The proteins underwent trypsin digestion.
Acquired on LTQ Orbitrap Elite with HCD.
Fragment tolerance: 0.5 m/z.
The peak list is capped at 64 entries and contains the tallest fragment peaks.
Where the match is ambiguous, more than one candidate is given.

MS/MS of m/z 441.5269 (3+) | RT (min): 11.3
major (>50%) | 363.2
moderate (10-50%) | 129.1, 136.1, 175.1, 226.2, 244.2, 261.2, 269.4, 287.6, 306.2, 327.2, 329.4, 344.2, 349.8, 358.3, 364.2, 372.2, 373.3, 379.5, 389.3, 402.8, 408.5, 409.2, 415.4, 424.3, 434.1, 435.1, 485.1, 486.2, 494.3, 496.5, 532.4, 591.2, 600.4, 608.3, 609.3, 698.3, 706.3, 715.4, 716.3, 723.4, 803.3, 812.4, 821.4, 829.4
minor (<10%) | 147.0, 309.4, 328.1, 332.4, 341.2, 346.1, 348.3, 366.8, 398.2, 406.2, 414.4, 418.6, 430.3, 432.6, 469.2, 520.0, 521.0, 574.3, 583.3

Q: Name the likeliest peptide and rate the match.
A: RSQNNDNMGMR, near certain

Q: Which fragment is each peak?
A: 175.1 y1, 306.2 y2, 363.2 y3, 494.3 y4, 608.3 y5, 723.4 y6, 244.2 b2, 372.2 b3, 486.2 b4, 600.4 b5, 715.4 b6, 358.3 b6 2+, 829.4 b7, 415.4 b7 2+, 226.2 b2-H2O, 469.2 b4-NH3, 129.1 a1, 344.2 a3, 364.2 y3 13C, 373.3 b3 13C, 609.3 y5 13C, 716.3 b6 13C

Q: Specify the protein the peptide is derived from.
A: Peptidase C45 acyl-coenzyme A:6-aminopenicillanic acid acyl-transferase (Ccel_3232, B8I0W6, Ruminiclostridium cellulolyticum), residues 161 to 171.

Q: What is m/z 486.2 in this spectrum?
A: At m/z 486.2 the ion is b4, which denotes the first 4 residues (RSQN), charge 1+.

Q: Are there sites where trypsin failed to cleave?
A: Yes; the enzyme missed 1, after R1.

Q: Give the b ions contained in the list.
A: b2, b3, b4, b5, b6 and b7.